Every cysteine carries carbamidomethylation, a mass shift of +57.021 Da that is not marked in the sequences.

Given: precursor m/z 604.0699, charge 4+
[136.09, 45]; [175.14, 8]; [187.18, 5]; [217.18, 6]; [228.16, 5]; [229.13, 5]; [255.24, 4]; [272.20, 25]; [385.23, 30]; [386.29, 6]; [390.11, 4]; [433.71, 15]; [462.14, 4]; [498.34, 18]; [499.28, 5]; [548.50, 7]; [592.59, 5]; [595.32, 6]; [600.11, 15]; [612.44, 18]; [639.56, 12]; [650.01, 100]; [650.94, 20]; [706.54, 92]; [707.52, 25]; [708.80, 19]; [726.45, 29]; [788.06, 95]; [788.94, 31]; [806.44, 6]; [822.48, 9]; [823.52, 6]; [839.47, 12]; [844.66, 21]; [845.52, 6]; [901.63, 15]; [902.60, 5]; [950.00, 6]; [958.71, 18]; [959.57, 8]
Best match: RESRDHTTLSDIYLNNIIPR
P(correct): 0.99
Modifications: none; Monoisotopic mass: 2412.2510 Da; Mass error: -0.2 ppm; Explained intensity: 77%; Backbone bonds with an ion: 11 of 19; Taxon: Mus musculus; Order taken from the database: R1-S3, R4-S10
Peak annotations:
175.14: y1
272.20: y2
385.23: y3
498.34: y4
612.44: y5
726.45: y6
839.47: y7
187.18: b3(2+)
592.59: b10(2+)
650.01: b11(2+)
433.71: b11(3+)
706.54: b12(2+)
788.06: b13(2+)
844.66: b14(2+)
901.63: b15(2+)
958.71: b16(2+)
639.56: b16(3+)
255.24: y2-NH3
822.48: y7-NH3
136.09: Y immonium
386.29: y3 13C
499.28: y4 13C
823.52: y7-NH3 13C

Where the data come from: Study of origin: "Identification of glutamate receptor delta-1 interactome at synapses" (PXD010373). The sample comes from Mus musculus. Recorded for this sample: strain: Swiss; material: brain synaptic membrane fraction; time: postnatal day 15; extract: immunoprecipitation, on-bead tryptic digest. The protein sample was treated with trypsin for digestion. Measured on Orbitrap Fusion Lumos (HCD). Fragment tolerance: 0.5 m/z.